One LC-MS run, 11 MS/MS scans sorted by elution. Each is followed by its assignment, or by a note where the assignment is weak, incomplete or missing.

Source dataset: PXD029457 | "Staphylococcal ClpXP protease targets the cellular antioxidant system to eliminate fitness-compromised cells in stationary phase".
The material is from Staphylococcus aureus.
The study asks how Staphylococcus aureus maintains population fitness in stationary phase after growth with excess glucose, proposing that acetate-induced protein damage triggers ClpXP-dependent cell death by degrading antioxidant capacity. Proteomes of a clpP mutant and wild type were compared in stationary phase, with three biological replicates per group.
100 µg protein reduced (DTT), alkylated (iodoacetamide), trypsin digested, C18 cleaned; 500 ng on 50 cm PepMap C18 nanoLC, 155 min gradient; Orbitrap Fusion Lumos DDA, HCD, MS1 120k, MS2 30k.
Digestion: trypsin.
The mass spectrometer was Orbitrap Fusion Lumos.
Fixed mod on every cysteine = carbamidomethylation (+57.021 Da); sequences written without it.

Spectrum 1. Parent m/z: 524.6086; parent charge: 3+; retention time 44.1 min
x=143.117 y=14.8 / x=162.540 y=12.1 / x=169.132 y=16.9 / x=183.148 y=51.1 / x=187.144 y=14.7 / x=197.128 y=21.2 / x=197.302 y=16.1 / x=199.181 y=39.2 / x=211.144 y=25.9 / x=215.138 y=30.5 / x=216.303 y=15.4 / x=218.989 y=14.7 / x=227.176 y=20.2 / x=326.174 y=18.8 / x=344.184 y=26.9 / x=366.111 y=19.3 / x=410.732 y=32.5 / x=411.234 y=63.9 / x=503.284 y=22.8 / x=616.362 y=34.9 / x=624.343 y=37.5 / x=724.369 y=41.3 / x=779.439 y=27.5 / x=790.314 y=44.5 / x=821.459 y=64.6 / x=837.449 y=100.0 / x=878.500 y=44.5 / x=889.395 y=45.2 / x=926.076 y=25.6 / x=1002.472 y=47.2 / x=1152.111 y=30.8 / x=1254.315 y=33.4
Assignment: LTELILVDSM[Oxidation]HER 0.90
Theoretical neutral mass: 1570.8025 Da
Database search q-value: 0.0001
Neutral mass: 1570.804 Da
Fragment ions: a2 187.144, b2-18 197.128, b2 215.138, b3-18 326.174, b3 344.184, y6 790.314, y7 889.395, y8 1002.472

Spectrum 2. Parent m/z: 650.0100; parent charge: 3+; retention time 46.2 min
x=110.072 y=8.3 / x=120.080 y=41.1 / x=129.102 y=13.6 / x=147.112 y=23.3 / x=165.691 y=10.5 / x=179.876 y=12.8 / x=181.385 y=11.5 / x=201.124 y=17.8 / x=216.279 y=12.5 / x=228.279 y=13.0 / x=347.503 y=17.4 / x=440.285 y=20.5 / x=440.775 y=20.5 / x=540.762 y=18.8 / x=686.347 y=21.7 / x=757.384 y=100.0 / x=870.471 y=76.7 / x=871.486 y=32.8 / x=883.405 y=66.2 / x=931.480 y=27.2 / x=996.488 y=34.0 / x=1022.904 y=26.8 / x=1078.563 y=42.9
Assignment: KDAVNTGAIFNNTNEVLK 0.90
Theoretical neutral mass: 1947.0062 Da
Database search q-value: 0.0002
Neutral mass: 1947.008 Da
Fragment ions: imm. F 120.080, y1-18 129.102, y1 147.112, b7 686.347, b8 757.384, b9 870.471, y8 931.480, y9 1078.563

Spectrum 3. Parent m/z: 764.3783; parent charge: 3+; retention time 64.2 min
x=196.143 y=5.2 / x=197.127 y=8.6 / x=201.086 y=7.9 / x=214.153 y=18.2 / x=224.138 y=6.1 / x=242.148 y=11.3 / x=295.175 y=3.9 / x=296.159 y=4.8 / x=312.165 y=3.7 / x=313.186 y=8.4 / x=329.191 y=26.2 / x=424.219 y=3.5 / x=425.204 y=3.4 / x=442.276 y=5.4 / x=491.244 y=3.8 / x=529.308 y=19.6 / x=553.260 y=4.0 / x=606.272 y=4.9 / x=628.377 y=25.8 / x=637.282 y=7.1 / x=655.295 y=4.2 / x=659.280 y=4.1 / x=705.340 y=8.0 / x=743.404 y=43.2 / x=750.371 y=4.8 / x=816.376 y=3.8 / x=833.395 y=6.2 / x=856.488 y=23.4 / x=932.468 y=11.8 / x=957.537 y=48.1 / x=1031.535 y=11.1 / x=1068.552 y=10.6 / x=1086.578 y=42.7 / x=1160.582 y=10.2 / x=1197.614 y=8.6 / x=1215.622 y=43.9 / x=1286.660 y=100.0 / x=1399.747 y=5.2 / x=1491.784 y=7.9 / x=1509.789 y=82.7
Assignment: M[Oxidation]GGNTVTVQNLEVVQVDTENK 0.90
Theoretical neutral mass: 2290.1111 Da
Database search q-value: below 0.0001
Source protein: Large ribosomal subunit protein uL3 (rplC, P60448)
Neutral mass: 2290.113 Da
Fragment ions: y4 491.244, y5 606.272, b7-18 659.280, y6 705.340, y7-17 816.376, y7 833.395, y8 932.468, y9 1031.535, y10 1160.582
Apparently also in the isolation window: QLAEETIDVSLPGR [z=2] - b2 242.148, b3 313.186, y3 329.191, y4 442.276, y5 529.308, y6 628.377, y7 743.404, y8 856.488, y9 957.537, y10 1086.578, y11 1215.622, y12 1286.660, y13 1399.747

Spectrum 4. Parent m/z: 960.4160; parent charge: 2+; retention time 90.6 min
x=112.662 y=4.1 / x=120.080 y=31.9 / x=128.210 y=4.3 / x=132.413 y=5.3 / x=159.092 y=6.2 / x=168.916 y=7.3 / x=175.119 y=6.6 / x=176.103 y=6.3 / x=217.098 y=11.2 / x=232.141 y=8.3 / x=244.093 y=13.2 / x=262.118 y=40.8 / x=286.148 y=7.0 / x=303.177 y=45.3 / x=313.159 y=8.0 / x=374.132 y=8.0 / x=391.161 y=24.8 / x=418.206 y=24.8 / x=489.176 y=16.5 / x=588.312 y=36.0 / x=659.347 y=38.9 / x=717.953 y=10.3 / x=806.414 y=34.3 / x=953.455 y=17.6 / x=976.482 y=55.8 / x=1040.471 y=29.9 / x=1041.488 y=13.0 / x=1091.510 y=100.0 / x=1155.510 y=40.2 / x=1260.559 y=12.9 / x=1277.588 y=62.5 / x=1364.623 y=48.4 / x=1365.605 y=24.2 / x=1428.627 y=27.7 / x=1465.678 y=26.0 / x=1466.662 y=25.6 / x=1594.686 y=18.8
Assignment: FNETSWDSM[Oxidation]FAGLDAGR 0.99
Theoretical neutral mass: 1918.8156 Da
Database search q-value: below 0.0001
Neutral mass: 1918.817 Da
Fragment ions: imm. F 120.080, imm. W 159.092, y1 175.119, y2 232.141, internal-NE 244.093, b2 262.118, y3-17 286.148, y3 303.177, b3-17 374.132, b3 391.161, y4 418.206, y6 588.312, y7 659.347, y8 806.414, y9 953.455, y10-64 976.482, y10 1040.471, y11-64 1091.510, y11 1155.510, y12-64 1277.588, y13-64 1364.623, y13 1428.627, y14-64 1465.678

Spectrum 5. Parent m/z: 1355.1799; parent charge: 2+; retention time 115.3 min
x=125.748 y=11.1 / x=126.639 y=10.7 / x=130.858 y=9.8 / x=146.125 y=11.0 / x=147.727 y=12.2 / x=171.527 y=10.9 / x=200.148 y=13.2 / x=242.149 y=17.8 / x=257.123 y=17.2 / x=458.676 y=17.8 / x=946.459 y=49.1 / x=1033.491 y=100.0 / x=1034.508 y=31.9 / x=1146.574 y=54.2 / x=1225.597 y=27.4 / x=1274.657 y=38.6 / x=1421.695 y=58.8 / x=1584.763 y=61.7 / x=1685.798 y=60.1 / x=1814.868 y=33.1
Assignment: IQQQGLDLQTYFQISGQDETQLR 0.90
Theoretical neutral mass: 2708.3406 Da
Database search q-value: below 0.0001
Source protein: Trigger factor (tig, P66934)
Neutral mass: 2708.345 Da
Fragment ions: b2 242.149, internal-QQ 257.123, y8 946.459, y9 1033.491, y10 1146.574, y21-18^2+ 1225.597, y12 1421.695, y13 1584.763, y14 1685.798

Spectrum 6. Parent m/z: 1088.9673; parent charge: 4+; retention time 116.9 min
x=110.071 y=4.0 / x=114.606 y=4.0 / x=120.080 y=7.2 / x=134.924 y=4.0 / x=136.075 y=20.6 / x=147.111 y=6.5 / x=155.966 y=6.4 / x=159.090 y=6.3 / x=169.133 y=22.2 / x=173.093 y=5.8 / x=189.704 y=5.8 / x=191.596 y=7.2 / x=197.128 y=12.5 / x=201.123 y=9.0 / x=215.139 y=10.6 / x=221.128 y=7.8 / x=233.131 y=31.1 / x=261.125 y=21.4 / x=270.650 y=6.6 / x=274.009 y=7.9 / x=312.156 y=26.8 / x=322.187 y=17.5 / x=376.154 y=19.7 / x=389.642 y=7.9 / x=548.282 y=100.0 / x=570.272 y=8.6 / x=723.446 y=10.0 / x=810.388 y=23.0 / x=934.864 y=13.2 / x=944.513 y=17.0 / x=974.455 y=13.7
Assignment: M[Oxidation]LDITFDSFEHDGTTYPVDYATFENDYEDNKDPEFR 0.60
Neutral mass: 4351.840 Da
Fragment ions: imm. H 110.071, imm. F 120.080, imm. Y 136.075, internal-AT 173.093, b2-64 197.128, internal-IT 215.139, a2 233.131, b2 261.125, b3-64 312.156, y2 322.187, b3 376.154, y4 548.282

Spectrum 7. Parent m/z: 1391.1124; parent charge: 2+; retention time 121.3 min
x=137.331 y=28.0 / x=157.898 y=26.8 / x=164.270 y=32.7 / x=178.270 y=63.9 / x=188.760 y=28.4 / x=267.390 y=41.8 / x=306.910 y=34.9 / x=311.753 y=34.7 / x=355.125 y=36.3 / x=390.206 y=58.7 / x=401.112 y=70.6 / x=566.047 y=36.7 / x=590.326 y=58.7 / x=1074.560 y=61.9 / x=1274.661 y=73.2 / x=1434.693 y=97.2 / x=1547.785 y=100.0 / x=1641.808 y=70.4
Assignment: EECYQFFDDLCTVNEIQSLSQR 0.90
Theoretical neutral mass: 2780.2058 Da
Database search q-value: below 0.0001
Neutral mass: 2780.210 Da
Fragment ions: y3 390.206, b3-18 401.112, y5 590.326, y9 1074.560, y11 1274.661, y12 1434.693, y13 1547.785

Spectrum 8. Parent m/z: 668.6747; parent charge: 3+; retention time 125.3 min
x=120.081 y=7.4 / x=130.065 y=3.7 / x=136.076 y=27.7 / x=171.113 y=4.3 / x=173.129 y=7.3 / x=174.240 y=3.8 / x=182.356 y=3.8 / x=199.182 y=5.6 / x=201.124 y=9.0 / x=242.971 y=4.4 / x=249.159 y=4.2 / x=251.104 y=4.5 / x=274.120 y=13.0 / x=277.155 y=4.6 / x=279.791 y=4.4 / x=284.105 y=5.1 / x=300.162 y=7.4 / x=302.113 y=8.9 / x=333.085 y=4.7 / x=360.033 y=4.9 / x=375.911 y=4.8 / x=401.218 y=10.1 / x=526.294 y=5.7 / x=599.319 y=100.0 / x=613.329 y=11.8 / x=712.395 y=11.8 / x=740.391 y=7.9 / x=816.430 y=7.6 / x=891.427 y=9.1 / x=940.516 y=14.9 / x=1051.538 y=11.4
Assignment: DWASLSYLQSLVDEHIK 0.90
Theoretical neutral mass: 2003.0000 Da
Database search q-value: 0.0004
Neutral mass: 2003.002 Da
Fragment ions: imm. Y 136.076, a2 274.120, b2-18 284.105, b2 302.113, y4 526.294, y6 740.391, y14^2+ 816.430, y8 940.516, y9-17 1051.538

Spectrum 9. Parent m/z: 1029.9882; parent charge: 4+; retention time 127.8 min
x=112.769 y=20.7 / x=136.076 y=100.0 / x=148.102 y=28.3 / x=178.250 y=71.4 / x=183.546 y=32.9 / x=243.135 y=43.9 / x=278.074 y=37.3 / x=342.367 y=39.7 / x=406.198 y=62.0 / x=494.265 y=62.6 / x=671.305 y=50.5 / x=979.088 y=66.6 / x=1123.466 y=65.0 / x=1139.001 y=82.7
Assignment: EIYIPLNNDAMENGDLGAINLLTNSDVDQYTDTPSYK 0.60
Neutral mass: 4115.924 Da
Fragment ions: imm. Y 136.076, b2 243.135, b3 406.198, y4 494.265

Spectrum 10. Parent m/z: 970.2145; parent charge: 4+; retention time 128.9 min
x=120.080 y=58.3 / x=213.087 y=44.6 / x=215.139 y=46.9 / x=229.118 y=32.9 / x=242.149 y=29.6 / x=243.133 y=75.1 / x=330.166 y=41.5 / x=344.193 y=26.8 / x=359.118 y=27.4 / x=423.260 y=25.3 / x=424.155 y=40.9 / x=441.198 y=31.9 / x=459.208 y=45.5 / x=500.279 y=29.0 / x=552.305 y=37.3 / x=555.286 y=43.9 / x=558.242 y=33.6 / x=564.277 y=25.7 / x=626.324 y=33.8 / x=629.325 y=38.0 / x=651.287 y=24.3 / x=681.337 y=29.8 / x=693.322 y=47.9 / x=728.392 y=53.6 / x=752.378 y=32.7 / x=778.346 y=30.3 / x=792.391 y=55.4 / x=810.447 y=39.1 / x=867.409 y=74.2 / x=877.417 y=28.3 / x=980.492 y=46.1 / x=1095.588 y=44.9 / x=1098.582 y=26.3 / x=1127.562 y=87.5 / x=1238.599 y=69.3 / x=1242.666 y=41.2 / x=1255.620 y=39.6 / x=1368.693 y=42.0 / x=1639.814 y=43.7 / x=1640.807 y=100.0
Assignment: FEM[Oxidation]VQILDENGNVVNEDLVPDLTDEQLVELM[Oxidation]ER 0.60
Neutral mass: 3876.829 Da
Fragment ions: imm. F 120.080, b3 424.155, y4-64 500.279, y4 564.277, y5-64 629.325, b5 651.287, y5 693.322, y6-64 728.392, y6 792.391, y9-64 1098.582, y14-64 1639.814

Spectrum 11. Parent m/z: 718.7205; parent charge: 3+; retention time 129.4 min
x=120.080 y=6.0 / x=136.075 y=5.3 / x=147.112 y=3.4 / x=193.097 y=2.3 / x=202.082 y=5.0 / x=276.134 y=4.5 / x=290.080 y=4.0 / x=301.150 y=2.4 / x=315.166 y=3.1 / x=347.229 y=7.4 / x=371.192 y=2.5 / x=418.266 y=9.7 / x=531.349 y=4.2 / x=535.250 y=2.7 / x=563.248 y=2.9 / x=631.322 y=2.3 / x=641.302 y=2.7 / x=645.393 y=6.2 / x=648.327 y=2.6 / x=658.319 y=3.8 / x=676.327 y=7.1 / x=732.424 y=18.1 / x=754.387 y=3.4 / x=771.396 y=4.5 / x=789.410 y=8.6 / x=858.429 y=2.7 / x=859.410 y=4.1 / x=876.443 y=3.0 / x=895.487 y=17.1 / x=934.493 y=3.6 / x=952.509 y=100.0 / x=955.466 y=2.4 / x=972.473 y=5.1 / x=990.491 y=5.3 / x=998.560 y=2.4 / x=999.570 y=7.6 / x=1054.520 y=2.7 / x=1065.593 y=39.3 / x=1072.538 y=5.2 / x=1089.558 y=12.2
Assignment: GTFQELLSNVIGYSNIASLK 0.99
Theoretical neutral mass: 2153.1368 Da
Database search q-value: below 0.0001
Neutral mass: 2153.140 Da
Fragment ions: imm. F 120.080, imm. Y 136.075, y1 147.112, internal-SN 202.082, internal-FQ 276.134, internal-SNV 301.150, internal-LSN 315.166, y3 347.229, internal-QEL 371.192, y4 418.266, y5 531.349, a5 535.250, b5 563.248, y6 645.393, b6-18 658.319, b6 676.327, y7 732.424, b7-18 771.396, b7 789.410, b8-18 858.429, b8 876.443, y8 895.487, y9-18 934.493, y9 952.509, b9-18 972.473, b9 990.491, y10 1065.593, b10-17 1072.538, b10 1089.558